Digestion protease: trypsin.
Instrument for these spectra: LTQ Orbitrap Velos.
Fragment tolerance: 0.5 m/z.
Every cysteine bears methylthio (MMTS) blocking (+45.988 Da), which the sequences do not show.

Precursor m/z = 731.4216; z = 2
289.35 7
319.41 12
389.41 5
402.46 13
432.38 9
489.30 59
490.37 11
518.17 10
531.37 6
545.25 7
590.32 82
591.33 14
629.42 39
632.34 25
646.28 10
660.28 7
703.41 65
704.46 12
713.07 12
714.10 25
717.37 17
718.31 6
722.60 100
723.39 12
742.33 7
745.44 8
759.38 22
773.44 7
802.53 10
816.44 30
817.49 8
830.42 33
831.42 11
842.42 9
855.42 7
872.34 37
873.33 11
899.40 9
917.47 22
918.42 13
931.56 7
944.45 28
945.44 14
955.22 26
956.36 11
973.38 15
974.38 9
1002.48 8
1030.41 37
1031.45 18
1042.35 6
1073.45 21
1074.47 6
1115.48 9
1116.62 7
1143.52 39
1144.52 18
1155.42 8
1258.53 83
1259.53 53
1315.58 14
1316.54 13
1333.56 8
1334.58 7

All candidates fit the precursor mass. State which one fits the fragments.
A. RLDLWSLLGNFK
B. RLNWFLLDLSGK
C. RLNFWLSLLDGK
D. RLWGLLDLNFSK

C, peptide RLNFWLSLLDGK.

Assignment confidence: probable
Annotated peaks: 531.37 is b4; 545.25 is y5; 632.34 is y6; 717.37 is b5; 718.31 is b5 13C; 722.60 is precursor-H2O²⁺; 745.44 is y7; 830.42 is b6; 831.42 is b6 13C; 899.40 is b7-H2O; 917.47 is b7; 918.42 is b7 13C; 931.56 is y8; 1002.48 is a8; 1030.41 is b8; 1031.45 is b8 13C; 1143.52 is b9; 1144.52 is b9 13C; 1258.53 is b10; 1259.53 is b10 13C; 1315.58 is b11; 1316.54 is b11 13C